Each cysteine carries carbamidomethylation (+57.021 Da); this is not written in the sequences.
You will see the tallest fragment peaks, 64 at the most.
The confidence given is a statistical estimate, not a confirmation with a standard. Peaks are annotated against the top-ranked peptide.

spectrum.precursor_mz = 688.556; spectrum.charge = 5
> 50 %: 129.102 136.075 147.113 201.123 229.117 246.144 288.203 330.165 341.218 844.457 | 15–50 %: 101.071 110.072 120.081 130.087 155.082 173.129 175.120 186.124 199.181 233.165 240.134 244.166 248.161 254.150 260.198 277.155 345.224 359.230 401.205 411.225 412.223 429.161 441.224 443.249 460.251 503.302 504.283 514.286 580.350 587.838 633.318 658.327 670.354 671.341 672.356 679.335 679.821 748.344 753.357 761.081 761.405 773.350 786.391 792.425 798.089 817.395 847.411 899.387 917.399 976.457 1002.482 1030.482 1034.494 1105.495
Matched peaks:
  147.113 y1 +K
  244.166 y2 +P
  341.218 y3 +P
  580.350 y6 +PAA
  792.425 y8 +PD
  761.081 y22+++
  658.327 b6
  773.350 b7 +D
  917.399 b9 +GS
  1030.482 b10 +L
  129.102 y1-H2O
  130.087 y1-NH3
  240.134 b3-H2O
  899.387 b9-H2O
  1002.482 a10
  254.150 int PVG
  101.071 imm. Q
  110.072 imm. H
  136.075 imm. Y
Putative peptide: GSIDREDGSLQGPIGNQHIYQPVGKPDPAAPPK
Posterior probability: 90%
Modifications: none
Chemical formula: C150H236N44O49
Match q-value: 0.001
Protein: Focal adhesion kinase 1 (PTK2, Q05397)
Species: Homo sapiens

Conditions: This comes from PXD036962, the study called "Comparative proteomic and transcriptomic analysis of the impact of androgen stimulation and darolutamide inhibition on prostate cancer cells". The sample material stems from Homo sapiens. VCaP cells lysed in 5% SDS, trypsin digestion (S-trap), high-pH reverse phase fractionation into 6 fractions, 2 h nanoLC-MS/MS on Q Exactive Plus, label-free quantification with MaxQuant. Sample conditions: strain: VCaP; material: prostate cancer cell line. The proteins were cleaved with trypsin. Mass spectrometer Q Exactive Plus, fragmentation HCD.